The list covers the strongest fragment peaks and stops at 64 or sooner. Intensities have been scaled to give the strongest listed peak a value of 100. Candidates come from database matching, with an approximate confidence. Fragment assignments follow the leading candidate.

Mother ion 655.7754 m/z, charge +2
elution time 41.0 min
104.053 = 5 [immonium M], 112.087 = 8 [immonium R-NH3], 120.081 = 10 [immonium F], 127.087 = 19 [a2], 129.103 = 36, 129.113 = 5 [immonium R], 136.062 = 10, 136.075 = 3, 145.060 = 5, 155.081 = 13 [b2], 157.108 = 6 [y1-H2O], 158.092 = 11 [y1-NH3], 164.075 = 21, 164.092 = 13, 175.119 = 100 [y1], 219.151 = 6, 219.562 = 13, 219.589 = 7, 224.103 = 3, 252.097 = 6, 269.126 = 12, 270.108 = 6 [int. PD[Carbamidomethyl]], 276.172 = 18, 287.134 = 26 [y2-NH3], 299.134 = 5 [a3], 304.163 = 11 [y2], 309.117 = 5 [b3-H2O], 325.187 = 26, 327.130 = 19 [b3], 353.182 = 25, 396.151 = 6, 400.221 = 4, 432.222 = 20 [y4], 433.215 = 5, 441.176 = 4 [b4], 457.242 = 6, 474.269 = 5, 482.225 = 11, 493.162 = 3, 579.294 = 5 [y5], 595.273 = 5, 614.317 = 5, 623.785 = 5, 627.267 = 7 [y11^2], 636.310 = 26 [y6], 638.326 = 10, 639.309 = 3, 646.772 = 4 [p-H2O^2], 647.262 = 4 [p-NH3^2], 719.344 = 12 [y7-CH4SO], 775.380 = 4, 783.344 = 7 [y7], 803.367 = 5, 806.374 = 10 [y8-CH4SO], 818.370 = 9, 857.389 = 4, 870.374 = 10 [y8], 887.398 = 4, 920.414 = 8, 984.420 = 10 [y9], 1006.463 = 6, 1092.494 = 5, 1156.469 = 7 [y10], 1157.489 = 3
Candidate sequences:
1. GPD[Carbamidomethyl]NSM[Oxidation]GFGAER	fairly confident
Calculated monoisotopic mass: 1309.5357 Da
Error: +0.4 ppm
Matched intensity: 54%
Backbone bonds with an ion: 10 of 11
Protein match: Cold shock domain-containing protein E1 (CSDE1, O75534)
Residues: 778-789
Taxon: Homo sapiens
Measured neutral mass: 1309.536 Da
Order not fixed by the main ion series: G9-A10

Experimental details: The sample under study is from Homo sapiens. Sample details: material: CD4+ T helper cells (TH0 culture); treatment: UV crosslinking; extract: oligo-dT RNA interactome capture eluate, RNase treated. Proteins were subjected to digestion with trypsin. MS instrument: Q Exactive HF | fragmentation: HCD.